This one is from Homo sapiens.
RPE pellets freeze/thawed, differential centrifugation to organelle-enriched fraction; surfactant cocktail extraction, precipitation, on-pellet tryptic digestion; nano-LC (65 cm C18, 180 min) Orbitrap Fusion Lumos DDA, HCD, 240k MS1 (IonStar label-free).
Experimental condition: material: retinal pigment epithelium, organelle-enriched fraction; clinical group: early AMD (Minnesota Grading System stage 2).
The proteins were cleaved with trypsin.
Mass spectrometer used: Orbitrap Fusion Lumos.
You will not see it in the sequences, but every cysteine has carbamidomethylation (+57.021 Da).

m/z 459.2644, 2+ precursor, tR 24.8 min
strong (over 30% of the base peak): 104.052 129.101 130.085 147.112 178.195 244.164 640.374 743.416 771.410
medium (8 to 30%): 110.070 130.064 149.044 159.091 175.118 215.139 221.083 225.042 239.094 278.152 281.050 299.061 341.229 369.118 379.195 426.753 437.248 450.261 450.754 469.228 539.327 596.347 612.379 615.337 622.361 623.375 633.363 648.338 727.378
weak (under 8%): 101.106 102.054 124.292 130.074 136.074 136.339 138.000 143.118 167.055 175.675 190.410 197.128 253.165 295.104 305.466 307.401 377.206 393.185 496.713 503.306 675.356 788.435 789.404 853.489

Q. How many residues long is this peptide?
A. 8 residues in total.

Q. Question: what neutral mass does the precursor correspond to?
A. First m/z − 1.00728, then × 2: 916.514 Da.

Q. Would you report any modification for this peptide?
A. No reportable modification.

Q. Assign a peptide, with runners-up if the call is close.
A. IRAPTTMK
Probability: 0.99

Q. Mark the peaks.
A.
imm(K): 101.106
imm(M): 104.052
y1-H2O: 129.101
y1-NH3: 130.085
y1: 147.112
b2-NH3: 253.165
y2: 278.152
b3: 341.229
b7-H2O 2+: 377.206
y3: 379.195
precursor-H2O 2+: 450.261
precursor-NH3 2+: 450.754
b5: 539.327
a6: 612.379
b6-H2O: 622.361
b6: 640.374
y6: 648.338
a7: 743.416
b7: 771.410

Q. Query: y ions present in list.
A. y1, y2, y3 and y6.

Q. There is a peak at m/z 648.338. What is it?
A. m/z 648.338 is identified as y6, representing the last 6 residues (APTTMK), charge 1+.